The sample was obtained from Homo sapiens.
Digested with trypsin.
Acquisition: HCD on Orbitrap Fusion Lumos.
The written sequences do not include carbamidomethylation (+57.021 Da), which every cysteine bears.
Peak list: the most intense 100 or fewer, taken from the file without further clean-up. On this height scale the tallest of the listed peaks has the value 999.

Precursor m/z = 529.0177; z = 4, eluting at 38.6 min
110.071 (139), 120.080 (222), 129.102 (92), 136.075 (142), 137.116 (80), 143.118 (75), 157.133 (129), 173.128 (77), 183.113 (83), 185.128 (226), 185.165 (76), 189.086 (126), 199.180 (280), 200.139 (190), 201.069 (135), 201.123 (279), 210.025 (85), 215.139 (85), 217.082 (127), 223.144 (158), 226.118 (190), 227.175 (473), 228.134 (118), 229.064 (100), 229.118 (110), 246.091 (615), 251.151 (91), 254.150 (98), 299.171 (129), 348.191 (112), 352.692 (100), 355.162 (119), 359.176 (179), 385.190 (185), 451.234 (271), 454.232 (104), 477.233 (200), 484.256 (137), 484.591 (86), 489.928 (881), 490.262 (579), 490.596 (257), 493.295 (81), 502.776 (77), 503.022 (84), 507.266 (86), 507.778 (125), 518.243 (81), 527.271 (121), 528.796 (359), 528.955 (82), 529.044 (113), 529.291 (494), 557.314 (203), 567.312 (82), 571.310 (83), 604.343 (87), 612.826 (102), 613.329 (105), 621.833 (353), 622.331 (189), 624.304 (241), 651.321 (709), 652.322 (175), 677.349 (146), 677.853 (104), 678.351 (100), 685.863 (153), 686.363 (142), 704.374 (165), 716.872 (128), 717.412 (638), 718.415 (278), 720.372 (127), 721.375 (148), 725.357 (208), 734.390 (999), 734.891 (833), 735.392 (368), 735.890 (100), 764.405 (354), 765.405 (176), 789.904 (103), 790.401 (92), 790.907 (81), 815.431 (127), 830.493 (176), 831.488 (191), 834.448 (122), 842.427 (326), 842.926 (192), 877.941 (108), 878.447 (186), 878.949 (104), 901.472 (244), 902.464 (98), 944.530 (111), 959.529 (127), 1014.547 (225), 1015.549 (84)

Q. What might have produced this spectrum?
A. {"MNLASEPQEVLHIGSAHNR(+10.01)": 0.99}

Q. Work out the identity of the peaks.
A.
y1	185.13
y2	299.17
y4	507.27
y6	651.32
y7	764.41
y8	901.47
y8 2+	451.23
y9	1014.55
y9 2+	507.78
y10 2+	557.31
y11 2+	621.83
y12 2+	685.86
y13 2+	734.39
y13 3+	489.93
y15 2+	842.43
y16 2+	877.94
b2	246.09
b3	359.18
y11-H2O 2+	612.83
y12-NH3 2+	677.35
y14-H2O 2+	789.90
b2-NH3	229.06
int. SE-CO	189.09
int. NL-CO	200.14
int. EV-CO	201.12
int. SE	217.08
int. PQ	226.12
int. NL	228.13
int. EV	229.12
int. LH	251.15
int. EPQ	355.16
int. PQEV	454.23
int. PQEVL	567.31
int. PQEVLH	704.37
Imm-H	110.07
y13 3+ isotope	490.26
y13 3+ 2nd isotope	490.60
y11-H2O 2+ isotope	613.33
y11 2+ isotope	622.33
y6 isotope	652.32
y12-NH3 2+ isotope	677.85
y12-NH3 2+ 2nd isotope	678.35
y12 2+ isotope	686.36
y13 2+ isotope	734.89
y13 2+ 2nd isotope	735.39
y13 2+ 3rd isotope	735.89
y7 isotope	765.41
y14-H2O 2+ isotope	790.40
y14-H2O 2+ 2nd isotope	790.91
y15 2+ isotope	842.93
y16 2+ isotope	878.45
y16 2+ 2nd isotope	878.95
y9 isotope	1015.55

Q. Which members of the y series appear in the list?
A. y1, y2, y4, y6, y7, y8, y9, y10, y11, y12, y13, y15 and y16.

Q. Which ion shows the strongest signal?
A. m/z 734.390 is y13 2+: the last 13 residues (PQEVLHIGSAHNR), charge 2+.

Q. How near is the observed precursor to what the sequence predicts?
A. The m/z should be 529.0175 in theory, so the error is +0.3 ppm.

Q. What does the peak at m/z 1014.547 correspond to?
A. Peak at m/z 1014.547, assigned y9: the last 9 residues (LHIGSAHNR), charge 1+.